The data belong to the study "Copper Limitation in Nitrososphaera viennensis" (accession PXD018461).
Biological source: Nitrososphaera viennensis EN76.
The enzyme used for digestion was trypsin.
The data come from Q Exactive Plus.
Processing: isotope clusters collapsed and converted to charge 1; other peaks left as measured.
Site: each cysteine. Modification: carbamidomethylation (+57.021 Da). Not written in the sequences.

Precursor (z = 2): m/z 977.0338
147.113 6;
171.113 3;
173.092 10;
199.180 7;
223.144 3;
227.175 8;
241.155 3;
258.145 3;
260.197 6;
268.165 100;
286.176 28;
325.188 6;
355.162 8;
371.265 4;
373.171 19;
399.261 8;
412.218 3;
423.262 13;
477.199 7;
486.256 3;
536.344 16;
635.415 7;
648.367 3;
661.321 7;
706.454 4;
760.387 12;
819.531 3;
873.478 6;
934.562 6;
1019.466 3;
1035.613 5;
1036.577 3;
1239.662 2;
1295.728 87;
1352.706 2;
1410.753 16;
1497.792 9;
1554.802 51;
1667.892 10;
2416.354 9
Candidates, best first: {"ATILGSDPYTDLAVLYIK": "99%"}
Theoretical neutral mass: 1952.0506 Da
Precursor mass error: +1.2 ppm
Cleavages seen: 15 of 17
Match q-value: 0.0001
Residues the ladder does not order: A1-T2, P8-Y9
Assigned peaks: {"b3-H2O": 268.165, "y11": 1295.728, "y14": 1554.802, "b3": 286.176, "int(LGSD)": 373.171, "y4": 536.344, "y12": 1410.753, "y3": 423.262, "y15": 1667.892, "b2": 173.092, "y13": 1497.792, "b4": 399.261, "int(IL)": 227.175, "int(IL-CO)": 199.180, "y5": 635.415, "int(DPYT)": 477.199, "int(PYTDLA)": 661.321, "y8": 934.562, "y1": 147.113, "y2": 260.197, "y9": 1035.613, "y6": 706.454, "a4": 371.265, "int(LG)": 171.113, "int(LGS)": 258.145, "y11(2+)": 648.367, "y7": 819.531}